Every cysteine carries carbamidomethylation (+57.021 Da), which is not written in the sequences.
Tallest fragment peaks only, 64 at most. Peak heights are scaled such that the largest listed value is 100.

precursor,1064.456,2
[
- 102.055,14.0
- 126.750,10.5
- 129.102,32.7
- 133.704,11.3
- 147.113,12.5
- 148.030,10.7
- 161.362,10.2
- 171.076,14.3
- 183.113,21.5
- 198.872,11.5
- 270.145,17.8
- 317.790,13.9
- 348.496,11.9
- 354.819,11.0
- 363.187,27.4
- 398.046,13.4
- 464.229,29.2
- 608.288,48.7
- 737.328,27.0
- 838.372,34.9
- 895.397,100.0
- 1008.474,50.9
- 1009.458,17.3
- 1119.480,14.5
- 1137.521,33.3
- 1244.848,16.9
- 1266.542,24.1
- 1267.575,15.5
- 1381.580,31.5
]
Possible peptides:
- LSSTDNEDEELGTEGSTSEK (prob. 0.99)
Calculated monoisotopic mass: 2126.8975 Da; Share of listed intensity explained: 73%; Organism: Homo sapiens; Measured neutral mass: 2126.897 Da
Ions assigned: 147.11 -> y1 | 363.19 -> y3 | 464.23 -> y4 | 608.29 -> y6 | 737.33 -> y7 | 838.37 -> y8 | 895.40 -> y9 | 1008.47 -> y10 | 1137.52 -> y11 | 1266.54 -> y12 | 1381.58 -> y13 | 129.10 -> y1-18 | 183.11 -> b2-18 | 270.15 -> b3-18 | 102.06 -> imm(E)

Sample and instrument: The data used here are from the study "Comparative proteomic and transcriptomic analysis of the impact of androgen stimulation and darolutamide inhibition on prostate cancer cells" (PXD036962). Sample species: Homo sapiens. The sample: strain: VCaP; material: prostate cancer cell line. Peptides were produced with trypsin as the protease. Fragmentation: HCD; instrument: Q Exactive Plus.